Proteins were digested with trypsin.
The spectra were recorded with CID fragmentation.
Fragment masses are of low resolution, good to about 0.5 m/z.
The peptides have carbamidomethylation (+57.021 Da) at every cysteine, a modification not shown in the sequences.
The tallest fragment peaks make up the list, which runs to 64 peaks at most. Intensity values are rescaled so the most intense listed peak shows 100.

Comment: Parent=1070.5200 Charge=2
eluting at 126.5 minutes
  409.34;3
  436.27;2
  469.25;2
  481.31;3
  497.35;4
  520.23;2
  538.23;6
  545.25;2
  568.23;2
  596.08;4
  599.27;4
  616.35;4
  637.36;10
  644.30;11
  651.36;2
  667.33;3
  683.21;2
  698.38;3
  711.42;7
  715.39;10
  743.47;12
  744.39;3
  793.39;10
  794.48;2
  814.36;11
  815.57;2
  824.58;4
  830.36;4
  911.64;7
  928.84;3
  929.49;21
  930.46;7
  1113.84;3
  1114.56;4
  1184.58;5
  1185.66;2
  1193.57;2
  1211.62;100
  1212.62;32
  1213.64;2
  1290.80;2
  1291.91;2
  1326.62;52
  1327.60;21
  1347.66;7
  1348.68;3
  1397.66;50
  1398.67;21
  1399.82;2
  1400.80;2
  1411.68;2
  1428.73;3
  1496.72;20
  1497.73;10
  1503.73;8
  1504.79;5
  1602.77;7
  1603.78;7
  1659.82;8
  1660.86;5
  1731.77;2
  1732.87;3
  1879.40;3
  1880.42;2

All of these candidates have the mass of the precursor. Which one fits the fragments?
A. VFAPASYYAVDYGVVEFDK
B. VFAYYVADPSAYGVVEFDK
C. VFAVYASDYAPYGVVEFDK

Answer: B
Counting the matched b and y ions gives 10 for A, 23 for B and 12 for C.

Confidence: 0.99
Peak annotations:
* 409.34 = y(3)
* 481.31 = b(4)
* 520.23 = y(4)-H2O
* 538.23 = y(4)
* 616.35 = a(5)
* 637.36 = y(5)
* 644.30 = b(5)
* 715.39 = a(6)
* 743.47 = b(6)
* 744.39 = b(6) iso1
* 793.39 = y(7)
* 794.48 = y(7) iso1
* 814.36 = b(7)
* 830.36 = y(15)(2+)
* 929.49 = b(8)
* 930.46 = b(8) iso1
* 1114.56 = y(10)
* 1184.58 = b(11)
* 1185.66 = b(11) iso1
* 1193.57 = y(11)-H2O
* 1211.62 = y(11)
* 1212.62 = y(11) iso1
* 1326.62 = y(12)
* 1327.60 = y(12) iso1
* 1347.66 = b(12)
* 1348.68 = b(12) iso1
* 1397.66 = y(13)
* 1398.67 = y(13) iso1
* 1496.72 = y(14)
* 1497.73 = y(14) iso1
* 1503.73 = b(14)
* 1504.79 = b(14) iso1
* 1602.77 = b(15)
* 1603.78 = b(15) iso1
* 1659.82 = y(15)
* 1660.86 = y(15) iso1
* 1731.77 = b(16)
* 1732.87 = b(16) iso1